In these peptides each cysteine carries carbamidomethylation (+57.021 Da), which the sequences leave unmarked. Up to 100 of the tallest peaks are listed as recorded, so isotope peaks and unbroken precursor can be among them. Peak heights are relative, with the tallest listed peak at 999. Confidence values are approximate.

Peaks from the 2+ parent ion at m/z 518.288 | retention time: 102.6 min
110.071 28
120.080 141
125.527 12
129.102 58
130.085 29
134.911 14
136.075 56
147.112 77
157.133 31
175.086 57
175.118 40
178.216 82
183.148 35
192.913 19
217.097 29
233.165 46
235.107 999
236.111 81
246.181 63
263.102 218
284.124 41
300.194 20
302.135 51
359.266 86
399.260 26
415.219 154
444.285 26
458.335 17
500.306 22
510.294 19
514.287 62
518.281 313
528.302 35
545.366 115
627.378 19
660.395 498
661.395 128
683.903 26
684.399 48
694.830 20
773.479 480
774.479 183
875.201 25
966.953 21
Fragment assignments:
147.11	y1 +K
246.18	y2 +V
359.27	y3 +L
458.34	y4 +V
545.37	y5 +S
660.40	y6 +D
773.48	y7 +I
263.10	b2 +DF
129.10	y1-H2O
130.09	y1-NH3
235.11	a2
284.12	int. DSV-H2O
300.19	int. SVL
302.14	int. DSV
399.26	int. SVLV
415.22	int. IDSV
120.08	immonium F
236.11	a2 13C
661.40	y6 13C
774.48	y7 13C
Likeliest peptide: DFIDSVLVK 99%
PTMs: none | Calculated monoisotopic mass: 1034.5648 Da | Share of listed intensity explained: 76% | Cleavages seen: 7 of 8 | Protein match: TOM1-like protein 2 (TOM1L2, Q6ZVM7) | Neutral mass: 1034.561 Da | Residues the ladder does not order: D1-F2

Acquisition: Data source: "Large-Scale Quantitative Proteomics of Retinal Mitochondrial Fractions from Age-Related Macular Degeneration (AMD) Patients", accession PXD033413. The biological material was derived from Homo sapiens. Experimental condition: material: retinal pigment epithelium, organelle-enriched fraction; clinical group: early AMD (Minnesota Grading System stage 2). Proteolysis: trypsin. Data acquired on Orbitrap Fusion Lumos.